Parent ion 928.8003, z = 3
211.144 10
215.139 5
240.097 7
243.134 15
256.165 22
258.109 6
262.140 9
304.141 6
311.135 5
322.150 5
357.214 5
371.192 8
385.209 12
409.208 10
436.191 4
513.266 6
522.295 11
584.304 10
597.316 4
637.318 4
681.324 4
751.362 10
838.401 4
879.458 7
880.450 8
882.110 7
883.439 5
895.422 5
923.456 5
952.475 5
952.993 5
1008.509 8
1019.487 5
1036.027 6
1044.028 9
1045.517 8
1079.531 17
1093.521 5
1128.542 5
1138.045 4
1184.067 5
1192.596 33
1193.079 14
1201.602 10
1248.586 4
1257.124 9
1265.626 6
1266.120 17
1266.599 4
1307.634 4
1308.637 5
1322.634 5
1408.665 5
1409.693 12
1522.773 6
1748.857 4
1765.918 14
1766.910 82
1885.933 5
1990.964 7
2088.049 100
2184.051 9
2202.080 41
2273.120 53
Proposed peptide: AALEQANPSHPFLTDLAEKNDLFDK
Probability correct: 99%
Modifications: none
Chemical formula: C124H190N32O41
Theoretical neutral mass: 2783.3766 Da
Error: +0.9 ppm
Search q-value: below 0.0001
Residues the ladder does not order: A1-L3, P8-H10, P11-T14, D15-L16, D24-K25
Peak annotations: 262.14 (y_2), 409.21 (y_3), 522.30 (y_4), 637.32 (y_5), 751.36 (y_6), 879.46 (y_7), 1008.51 (y_8), 1079.53 (y_9), 1307.63 (y_11), 1765.92 (y_15), 1044.03 (y_18^2), 256.17 (b_3), 385.21 (b_4), 513.27 (b_5), 584.30 (b_6), 1019.49 (b_10), 1748.86 (y_15-NH3), 1885.93 (y_16-NH3), 2184.05 (y_19-NH3), 681.32 (b_7-NH3), 357.21 (a_4), 304.14 (internal PSH-H2O), 322.15 (internal PSH), 371.19 (internal LEQ), 436.19 (internal NPSH), 1308.64 (y_11 iso1)

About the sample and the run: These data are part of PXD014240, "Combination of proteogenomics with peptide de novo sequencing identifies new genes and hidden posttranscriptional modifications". Sampled organism(s): Sordaria macrospora. Sample details: strain: R19027 (wild type); genotype: wild type; genome: PRJNA391581; material: mycelium; time: 7 days; medium: BMM liquid medium; method: trypsin digestion, pH 8. Proteolytic enzyme: trypsin.